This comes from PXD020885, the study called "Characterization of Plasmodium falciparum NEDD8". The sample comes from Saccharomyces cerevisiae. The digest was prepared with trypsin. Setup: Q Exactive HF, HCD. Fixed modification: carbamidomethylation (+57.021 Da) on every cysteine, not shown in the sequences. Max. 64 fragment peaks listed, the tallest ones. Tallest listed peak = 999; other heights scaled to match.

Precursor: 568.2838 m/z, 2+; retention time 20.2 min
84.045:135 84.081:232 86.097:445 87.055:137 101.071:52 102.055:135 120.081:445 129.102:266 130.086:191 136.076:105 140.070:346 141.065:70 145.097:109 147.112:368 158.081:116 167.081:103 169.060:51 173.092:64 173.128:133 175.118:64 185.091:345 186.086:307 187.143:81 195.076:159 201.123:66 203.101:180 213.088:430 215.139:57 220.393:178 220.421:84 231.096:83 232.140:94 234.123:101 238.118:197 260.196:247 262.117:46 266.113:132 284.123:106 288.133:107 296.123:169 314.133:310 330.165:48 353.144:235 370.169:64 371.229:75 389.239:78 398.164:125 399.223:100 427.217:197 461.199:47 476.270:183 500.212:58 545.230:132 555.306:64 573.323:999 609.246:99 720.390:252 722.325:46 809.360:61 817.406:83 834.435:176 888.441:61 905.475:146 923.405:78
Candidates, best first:
* ETANFPSELK, probability 0.99
PTMs: none; Explained intensity: 73%; Bonds covered: 8 of 9; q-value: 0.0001; Source protein: Protein SDA1 (SDA1, P53313); Residues the ladder does not order: E1-T2
Annotation: 147.112 (y1); 260.196 (y2); 389.239 (y3); 476.270 (y4); 573.323 (y5); 720.390 (y6); 834.435 (y7); 905.475 (y8); 231.096 (b2); 129.102 (y1-H2O); 130.086 (y1-NH3); 371.229 (y3-H2O); 555.306 (y5-H2O); 817.406 (y7-NH3); 888.441 (y8-NH3); 213.088 (b2-H2O); 284.123 (b3-H2O); 398.164 (b4-H2O); 545.230 (b5-H2O); 102.055 (a1); 203.101 (a2); 145.097 (int. TA-CO); 167.081 (int. PS-H2O); 173.092 (int. TA); 185.091 (int. PS); 186.086 (int. AN); 234.123 (int. NF-CO); 262.117 (int. NF); 296.123 (int. PSE-H2O); 314.133 (int. PSE); 330.165 (int. SEL); 427.217 (int. PSEL); 461.199 (int. FPSE); 84.045 (imm(E-H2O)); 84.081 (imm(K-NH3)); 86.097 (imm(L/I)); 87.055 (imm(N)); 120.081 (imm(F))